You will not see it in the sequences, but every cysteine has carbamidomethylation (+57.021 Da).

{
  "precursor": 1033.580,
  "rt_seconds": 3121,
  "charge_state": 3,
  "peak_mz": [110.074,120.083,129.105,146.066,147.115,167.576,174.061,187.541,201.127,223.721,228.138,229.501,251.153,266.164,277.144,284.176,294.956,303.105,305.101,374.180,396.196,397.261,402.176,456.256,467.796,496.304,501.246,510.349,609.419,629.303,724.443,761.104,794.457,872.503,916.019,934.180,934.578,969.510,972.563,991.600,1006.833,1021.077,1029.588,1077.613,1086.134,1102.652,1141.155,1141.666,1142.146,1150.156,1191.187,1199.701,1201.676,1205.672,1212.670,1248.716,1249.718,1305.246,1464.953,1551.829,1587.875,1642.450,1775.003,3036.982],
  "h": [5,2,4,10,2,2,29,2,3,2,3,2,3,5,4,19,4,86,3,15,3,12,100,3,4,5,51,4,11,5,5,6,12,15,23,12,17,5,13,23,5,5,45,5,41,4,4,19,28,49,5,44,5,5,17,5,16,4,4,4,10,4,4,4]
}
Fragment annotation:
y1+ +K	147.115
y2+ +H	284.176
y3+ +I	397.261
y4+ +I	510.349
y5+ +V	609.419
y6+ +D	724.443
y8+ +PL	934.578
y8++	467.796
y9+ +G	991.600
y9++	496.304
y11+ +EQ	1248.716
y14+ +PIE	1587.875
y14++	794.457
y15++ +R	872.503
y16++ +S	916.019
y17++ +L	972.563
y18++ +N	1029.588
y19++ +L	1086.134
y20++ +Q	1150.156
y21++ +V	1199.701
y1-H2O+	129.105
y2-H2O+	266.164
y10-NH3+	1102.652
y18-NH3++	1021.077
y19-NH3++	1077.613
y20-H2O++	1141.155
y20-NH3++	1141.666
y21-NH3++	1191.187
y23-NH3++	1305.246
b4-H2O++	228.138
b8-NH3++	456.256
H immonium	110.074
Proposed peptide: KRGMEVVQLNLSRPIEEQGPLDVIIHK
Confidence in the match: 0.99
Mods: none | Chemical formula: C136H232N40O40S | Theoretical neutral mass: 3097.7070 Da | Intensity explained: 49% | Bond coverage: 17 of 26 | Source protein: Inositol-tetrakisphosphate 1-kinase (ITPK1, Q13572) | Residues: 33-59 | Measured neutral mass: 3097.718 Da

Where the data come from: organism=Homo sapiens. Proteins were proteolysed with trypsin. The technique used to fragment the peptides was HCD.